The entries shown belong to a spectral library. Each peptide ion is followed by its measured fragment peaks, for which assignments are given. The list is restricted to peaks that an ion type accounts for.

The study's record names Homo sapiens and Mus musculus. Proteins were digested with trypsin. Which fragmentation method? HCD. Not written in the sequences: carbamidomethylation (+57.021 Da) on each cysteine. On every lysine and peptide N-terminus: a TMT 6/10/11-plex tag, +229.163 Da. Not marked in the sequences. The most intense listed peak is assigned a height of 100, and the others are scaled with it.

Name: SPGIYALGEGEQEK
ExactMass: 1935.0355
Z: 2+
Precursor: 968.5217
peak_mz: [1118.594, 1005.499, 818.455, 747.426, 633.377, 616.353, 584.359, 556.366, 505.316, 502.261, 471.274, 376.275, 317.202, 289.207, 268.167, 230.169]
i: [10, 13, 9, 11, 13, 5, 11, 13, 13, 7, 12, 31, 35, 18, 7, 100]
label: ["y8", "y7", "b6", "b5", "y3", "y3-17", "b4", "a4", "y2", "int PGIYA", "b3", "y1", "b1", "a1", "int PGI", "cleaved tag"]
Confidence in the match: 99%

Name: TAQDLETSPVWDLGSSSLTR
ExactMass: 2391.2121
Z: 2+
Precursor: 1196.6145
peak_mz: [1862.903, 1747.879, 1505.762, 1404.708, 1317.670, 1187.618, 1075.535, 988.523, 935.476, 887.468, 870.444, 859.472, 820.450, 758.424, 707.366, 645.338, 530.314, 402.255, 331.218, 303.220, 276.167, 230.169, 175.118]
i: [15, 28, 29, 18, 40, 22, 21, 18, 14, 37, 12, 13, 94, 25, 12, 100, 16, 20, 35, 13, 8, 95, 26]
label: ["y17", "y16", "y14", "y13", "y12", "p-18^2", "b8", "b7", "y9", "b6", "b6-17", "a6", "y8", "b5", "y7", "b4", "b3", "b2", "b1", "a1", "y2", "cleaved tag", "y1"]
Confidence in the match: 99%